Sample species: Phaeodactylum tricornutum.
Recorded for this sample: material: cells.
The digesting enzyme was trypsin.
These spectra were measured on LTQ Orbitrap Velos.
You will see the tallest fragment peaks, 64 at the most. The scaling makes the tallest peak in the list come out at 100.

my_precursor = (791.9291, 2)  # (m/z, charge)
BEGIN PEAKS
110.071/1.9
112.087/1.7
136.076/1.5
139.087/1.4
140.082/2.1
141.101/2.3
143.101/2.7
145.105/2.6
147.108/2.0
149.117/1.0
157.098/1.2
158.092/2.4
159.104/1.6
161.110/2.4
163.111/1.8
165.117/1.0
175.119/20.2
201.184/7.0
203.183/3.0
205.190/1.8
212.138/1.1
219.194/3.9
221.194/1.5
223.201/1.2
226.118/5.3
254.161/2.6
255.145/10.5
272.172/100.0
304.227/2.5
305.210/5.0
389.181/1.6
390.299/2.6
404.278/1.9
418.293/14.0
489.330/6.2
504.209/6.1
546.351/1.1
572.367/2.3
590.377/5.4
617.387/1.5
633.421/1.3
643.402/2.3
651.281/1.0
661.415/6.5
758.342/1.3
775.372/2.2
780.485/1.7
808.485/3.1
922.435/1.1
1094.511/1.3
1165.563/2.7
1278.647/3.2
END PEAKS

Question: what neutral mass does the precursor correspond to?
1581.844 Da, i.e. (m/z − 1.00728) × 2.

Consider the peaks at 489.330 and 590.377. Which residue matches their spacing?
The gap amounts to 101.047; the matching residue is threonine (T) at residue mass 101.048.

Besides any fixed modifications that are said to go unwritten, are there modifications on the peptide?
Yes, modified as follows: an iTRAQ 8-plex tag on the N-terminus.

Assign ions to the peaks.
272.172 = y2, 175.119 = y1, 418.293 = b1, 255.145 = y2-NH3, 661.415 = b4, 489.330 = b2, 504.209 = internal PQYD, 590.377 = b3, 226.118 = internal PQ, 305.210 = whole tag, 808.485 = b5, 1165.563 = y10, 390.299 = a1, 254.161 = y2-H2O, 158.092 = y1-NH3, 572.367 = b3-H2O, 643.402 = b4-H2O, 775.372 = y6, 112.087 = imm R-NH3, 780.485 = a5, 389.181 = internal PQY, 136.076 = imm Y, 633.421 = a4, 758.342 = y6-NH3, 1094.511 = y9, 922.435 = y7

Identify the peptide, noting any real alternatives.
1. [iTRAQ8plex]-LATAFPQYDPR | near certain, 99%

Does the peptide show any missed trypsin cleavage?
Missed sites: 0.